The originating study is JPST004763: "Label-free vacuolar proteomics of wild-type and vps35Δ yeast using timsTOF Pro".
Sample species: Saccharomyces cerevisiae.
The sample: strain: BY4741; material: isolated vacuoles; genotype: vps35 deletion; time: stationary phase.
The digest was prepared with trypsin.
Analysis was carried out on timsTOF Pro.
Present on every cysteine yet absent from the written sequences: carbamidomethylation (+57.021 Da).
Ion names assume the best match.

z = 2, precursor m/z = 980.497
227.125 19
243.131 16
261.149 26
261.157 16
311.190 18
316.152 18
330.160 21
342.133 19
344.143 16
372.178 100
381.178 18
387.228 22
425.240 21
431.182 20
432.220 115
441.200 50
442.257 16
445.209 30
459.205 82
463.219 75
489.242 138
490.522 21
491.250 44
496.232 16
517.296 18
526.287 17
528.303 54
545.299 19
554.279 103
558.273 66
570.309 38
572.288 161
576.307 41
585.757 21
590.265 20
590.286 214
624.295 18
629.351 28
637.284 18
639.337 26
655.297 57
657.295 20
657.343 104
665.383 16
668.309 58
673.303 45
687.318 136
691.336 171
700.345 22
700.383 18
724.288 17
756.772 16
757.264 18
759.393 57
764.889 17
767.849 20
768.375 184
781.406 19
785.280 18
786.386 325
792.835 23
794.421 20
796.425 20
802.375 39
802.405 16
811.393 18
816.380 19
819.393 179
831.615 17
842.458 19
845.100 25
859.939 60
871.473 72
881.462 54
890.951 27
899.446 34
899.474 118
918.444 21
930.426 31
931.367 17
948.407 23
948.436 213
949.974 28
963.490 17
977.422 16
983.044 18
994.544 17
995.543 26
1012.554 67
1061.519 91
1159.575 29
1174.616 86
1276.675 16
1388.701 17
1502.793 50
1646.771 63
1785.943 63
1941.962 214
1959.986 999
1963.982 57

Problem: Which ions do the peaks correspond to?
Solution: y(2) +NK 261.157, y(4) +GN 432.220, y(5) +G 489.242, y(6) +T 590.286, y(7) +T 691.336, y(8) +Q 819.393, y(9) +E 948.436, y(10) +L 1061.519, y(11) +L 1174.616, y(13) +DV 1388.701, b(2) +EL 243.131, b(3) +E 372.178, b(4) +S 459.205, b(5) +I 572.288, b(6) +D 687.318, b(7) +V 786.386, b(8) +L 899.474, b(9) +L 1012.554, y(8)-NH3 802.375, y(9)-H2O 930.426, b(4)-H2O 441.200, b(5)-H2O 554.279, b(7)-H2O 768.375, b(8)-H2O 881.462, b(9)-H2O 994.544, a(8) 871.473, precursor 1959.986, internal SID 316.152

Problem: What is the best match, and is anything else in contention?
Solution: ELESIDVLLEQTTGGNNK
Match confidence: high

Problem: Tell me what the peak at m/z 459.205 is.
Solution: The peak at m/z 459.205 is b(4): the first 4 residues (ELES), charge 1+.

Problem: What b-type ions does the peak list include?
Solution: b2, b3, b4, b5, b6, b7, b8 and b9.

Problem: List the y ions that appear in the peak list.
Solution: y2, y4, y5, y6, y7, y8, y9, y10, y11 and y13.